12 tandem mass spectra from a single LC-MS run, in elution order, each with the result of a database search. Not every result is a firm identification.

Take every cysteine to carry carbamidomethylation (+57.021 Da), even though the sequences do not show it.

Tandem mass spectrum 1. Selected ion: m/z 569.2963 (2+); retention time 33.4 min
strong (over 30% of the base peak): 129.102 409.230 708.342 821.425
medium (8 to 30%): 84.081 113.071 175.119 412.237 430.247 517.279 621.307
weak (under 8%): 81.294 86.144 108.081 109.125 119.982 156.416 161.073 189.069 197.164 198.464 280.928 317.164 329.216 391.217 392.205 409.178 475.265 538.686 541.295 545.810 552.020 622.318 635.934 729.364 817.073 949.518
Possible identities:
* GMKLSPDPHR: 0.99
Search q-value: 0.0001
Fragment annotation: imm. K-NH3 (84.08), a2 (161.07), y1 (175.12), b2 (189.07), b3 (317.16), internal KLS (329.22), y3-H2O (391.22), y3-NH3 (392.21), y3 (409.23), b4-H2O (412.24), b4 (430.25), y8++ (475.27), b5 (517.28), y5 (621.31), y6 (708.34), b7 (729.36), y7 (821.43), y8 (949.52)

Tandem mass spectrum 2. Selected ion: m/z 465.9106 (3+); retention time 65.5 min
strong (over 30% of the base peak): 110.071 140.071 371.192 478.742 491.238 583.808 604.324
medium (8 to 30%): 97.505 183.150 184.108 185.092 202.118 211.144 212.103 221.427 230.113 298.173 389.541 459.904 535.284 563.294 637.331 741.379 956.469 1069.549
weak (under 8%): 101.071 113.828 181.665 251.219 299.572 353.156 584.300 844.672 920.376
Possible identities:
* QTPLSQHIGAMGR: 0.99
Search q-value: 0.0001
Fragment annotation: a1 (101.07), imm. H (110.07), internal PL-CO (183.15), a2 (202.12), internal PL (211.14), b2-H2O (212.10), b2 (230.11), internal PLS (298.17), internal SQH (353.16), y7++ (371.19), y11+++ (389.54), p-H2O+++ (459.90), y9++ (478.74), y5 (491.24), y10++ (535.28), internal PLSQH (563.29), y11++ (583.81), y6 (604.32), b6-H2O (637.33), y7 (741.38), y9 (956.47), y10 (1069.55)

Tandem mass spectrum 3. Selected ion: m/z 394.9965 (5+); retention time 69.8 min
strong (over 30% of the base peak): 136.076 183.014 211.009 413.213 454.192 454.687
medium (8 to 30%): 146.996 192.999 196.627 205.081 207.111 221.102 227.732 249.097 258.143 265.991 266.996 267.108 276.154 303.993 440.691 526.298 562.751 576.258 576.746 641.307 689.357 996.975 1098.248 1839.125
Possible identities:
* LQHDEMRQPFYIHEK: 0.90
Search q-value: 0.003
Fragment annotation: imm. Y (136.08), y3++ (207.11), y2-H2O (258.14), y2 (276.15), y3 (413.21), y4 (526.30), y5 (689.36)

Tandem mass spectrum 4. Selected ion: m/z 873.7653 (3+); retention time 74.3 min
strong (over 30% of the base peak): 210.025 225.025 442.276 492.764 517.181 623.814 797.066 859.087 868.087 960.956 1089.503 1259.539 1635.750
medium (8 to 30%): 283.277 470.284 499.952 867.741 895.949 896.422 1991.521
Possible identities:
* TEQTRNVGTTGVEFDREQEPIGR: 0.90
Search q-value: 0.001
Fragment annotation: y4 (442.28), y8++ (492.76), y10++ (623.81), y21+++ (797.07), p-NH3+++ (868.09), y16++ (895.95), b16++ (896.42), b17++ (960.96), b19++ (1089.50), b15 (1635.75)

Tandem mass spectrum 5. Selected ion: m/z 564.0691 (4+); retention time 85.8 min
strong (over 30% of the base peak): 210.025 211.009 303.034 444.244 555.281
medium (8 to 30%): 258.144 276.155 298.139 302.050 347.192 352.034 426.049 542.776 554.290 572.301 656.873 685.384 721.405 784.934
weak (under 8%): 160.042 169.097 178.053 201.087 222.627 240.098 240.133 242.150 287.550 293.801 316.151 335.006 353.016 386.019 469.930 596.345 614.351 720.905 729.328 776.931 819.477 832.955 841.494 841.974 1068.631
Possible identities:
* QITTLRVTRDDLQVLEAGPK: 0.60
Fragment annotation: b2 (242.15), b4 (444.24), y6-H2O (596.35), y6 (614.35), y8 (841.49)

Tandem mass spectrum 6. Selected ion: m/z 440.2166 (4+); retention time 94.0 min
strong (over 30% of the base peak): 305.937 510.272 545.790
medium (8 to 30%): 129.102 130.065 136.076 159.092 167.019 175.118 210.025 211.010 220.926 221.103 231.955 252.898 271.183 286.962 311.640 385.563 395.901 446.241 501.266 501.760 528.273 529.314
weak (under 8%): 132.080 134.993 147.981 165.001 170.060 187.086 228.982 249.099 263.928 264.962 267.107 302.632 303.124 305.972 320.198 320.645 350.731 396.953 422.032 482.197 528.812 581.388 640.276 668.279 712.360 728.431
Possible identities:
* EHGTGWAQLRNEFGR: 0.90
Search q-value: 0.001
Fragment annotation: imm. W (159.09), y1 (175.12), b2-H2O (249.10), b2 (267.11), y7++ (446.24), b5 (482.20), y8-H2O++ (501.27), y8-NH3++ (501.76), y8++ (510.27), y9++ (545.79), b6 (668.28)

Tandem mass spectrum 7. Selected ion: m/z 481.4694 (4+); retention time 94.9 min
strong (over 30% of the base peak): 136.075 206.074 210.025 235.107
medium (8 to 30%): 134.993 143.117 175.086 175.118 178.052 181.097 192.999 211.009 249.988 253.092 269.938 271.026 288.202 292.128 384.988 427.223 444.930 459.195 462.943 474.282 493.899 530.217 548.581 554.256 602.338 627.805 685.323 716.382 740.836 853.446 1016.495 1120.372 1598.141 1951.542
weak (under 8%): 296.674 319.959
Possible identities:
* DFYQDHTYHNQWIR: 0.99
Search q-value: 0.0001
Fragment annotation: imm. Y (136.08), y1 (175.12), a2 (235.11), internal DH (253.09), y2 (288.20), internal YQ (292.13), y6++ (427.22), y3 (474.28), y12+++ (554.26), y4 (602.34), y9++ (627.81), y10++ (685.32), y5 (716.38), y11-NH3++ (740.84), y6 (853.45), y7 (1016.50)

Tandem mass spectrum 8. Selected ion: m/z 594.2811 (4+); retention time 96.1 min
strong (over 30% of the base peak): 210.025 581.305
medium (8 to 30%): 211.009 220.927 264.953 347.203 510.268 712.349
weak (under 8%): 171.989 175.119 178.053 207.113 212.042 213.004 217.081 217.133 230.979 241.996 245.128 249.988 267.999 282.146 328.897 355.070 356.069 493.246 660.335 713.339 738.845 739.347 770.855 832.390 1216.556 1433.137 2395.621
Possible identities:
* FPTTPKEKESESDWMAYTAR: 0.90
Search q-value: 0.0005
Fragment annotation: y1 (175.12), a2 (217.13), b2 (245.13), y3 (347.20), y4-NH3 (493.25), y4 (510.27), y5 (581.31), y6 (712.35), b13++ (738.85), b13++ M+1 (739.35)

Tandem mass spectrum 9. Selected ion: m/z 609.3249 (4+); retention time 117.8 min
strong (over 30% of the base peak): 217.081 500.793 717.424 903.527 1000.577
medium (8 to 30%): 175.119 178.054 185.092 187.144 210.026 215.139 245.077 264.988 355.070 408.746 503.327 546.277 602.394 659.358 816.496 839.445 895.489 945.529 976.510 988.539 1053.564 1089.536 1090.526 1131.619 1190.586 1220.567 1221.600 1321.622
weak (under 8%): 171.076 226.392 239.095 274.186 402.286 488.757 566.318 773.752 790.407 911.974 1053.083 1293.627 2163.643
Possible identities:
* ITDESVIRQFNMPSVDVTKVR: 0.99
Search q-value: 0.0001
Fragment annotation: y1 (175.12), internal PS (185.09), a2 (187.14), b2 (215.14), internal TD (217.08), internal DE (245.08), y2 (274.19), y3 (402.29), y7++ (408.75), y9++ (500.79), y4 (503.33), internal RQFN (546.28), y10++ (566.32), y5 (602.39), y17+++ (659.36), y6 (717.42), y7 (816.50), y15++ (895.49), y8 (903.53), y17++ (988.54), y9 (1000.58), y10 (1131.62)

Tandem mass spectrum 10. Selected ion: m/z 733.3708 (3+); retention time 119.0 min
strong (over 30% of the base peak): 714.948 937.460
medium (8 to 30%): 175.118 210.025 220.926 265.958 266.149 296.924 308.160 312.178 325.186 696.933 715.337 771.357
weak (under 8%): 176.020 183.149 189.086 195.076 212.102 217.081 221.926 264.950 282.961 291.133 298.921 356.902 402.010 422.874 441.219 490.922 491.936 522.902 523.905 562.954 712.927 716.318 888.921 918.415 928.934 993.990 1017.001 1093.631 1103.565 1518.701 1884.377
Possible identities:
* NPIPINRFNVFDAMQHER: 0.90
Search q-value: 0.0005
Fragment annotation: y1 (175.12), b2-NH3 (195.08), b2 (212.10), b3-NH3 (308.16), b3 (325.19), y3 (441.22), y6 (771.36), y14++ (888.92), y15-NH3++ (928.93), y15++ (937.46), y16++ (993.99)

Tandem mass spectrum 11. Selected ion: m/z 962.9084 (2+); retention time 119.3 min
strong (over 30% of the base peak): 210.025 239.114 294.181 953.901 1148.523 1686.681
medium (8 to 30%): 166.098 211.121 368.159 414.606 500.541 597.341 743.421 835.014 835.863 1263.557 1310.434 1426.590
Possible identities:
* HTEMYDGYTDDFGVFK: 0.90
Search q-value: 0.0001
Fragment annotation: a2 (211.12), b2 (239.11), y2 (294.18), b3 (368.16), y5 (597.34), p-H2O++ (953.90), y10 (1148.52), y11 (1263.56), y12 (1426.59), y14 (1686.68)

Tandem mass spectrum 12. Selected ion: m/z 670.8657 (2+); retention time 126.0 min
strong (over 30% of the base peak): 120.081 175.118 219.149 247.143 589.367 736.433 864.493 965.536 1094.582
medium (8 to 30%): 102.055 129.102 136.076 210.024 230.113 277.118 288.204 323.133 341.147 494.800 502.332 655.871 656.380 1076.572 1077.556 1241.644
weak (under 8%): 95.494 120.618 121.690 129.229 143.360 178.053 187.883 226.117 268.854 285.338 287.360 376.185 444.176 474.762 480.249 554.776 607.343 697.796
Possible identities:
* VFETQFSTLLR: 0.99
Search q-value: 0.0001
Fragment annotation: imm. E (102.06), imm. F (120.08), y1 (175.12), a2 (219.15), internal TQ (230.11), b2 (247.14), internal FE (277.12), y2 (288.20), b3 (376.19), y8-NH3++ (474.76), y4 (502.33), y5 (589.37), y6 (736.43), y7 (864.49), y8 (965.54), y9-H2O (1076.57), y9-NH3 (1077.56), y9 (1094.58), y10 (1241.64)

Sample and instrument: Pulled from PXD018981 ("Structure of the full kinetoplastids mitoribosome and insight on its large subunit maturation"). Species in the dataset: Leishmania tarentolae and Trypanosoma cruzi cruzi. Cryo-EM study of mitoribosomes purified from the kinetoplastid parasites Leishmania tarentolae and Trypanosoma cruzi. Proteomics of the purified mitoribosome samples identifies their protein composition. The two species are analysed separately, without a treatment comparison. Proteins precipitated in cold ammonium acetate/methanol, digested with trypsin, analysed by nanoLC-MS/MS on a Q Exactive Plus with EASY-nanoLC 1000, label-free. The proteins underwent trypsin digestion.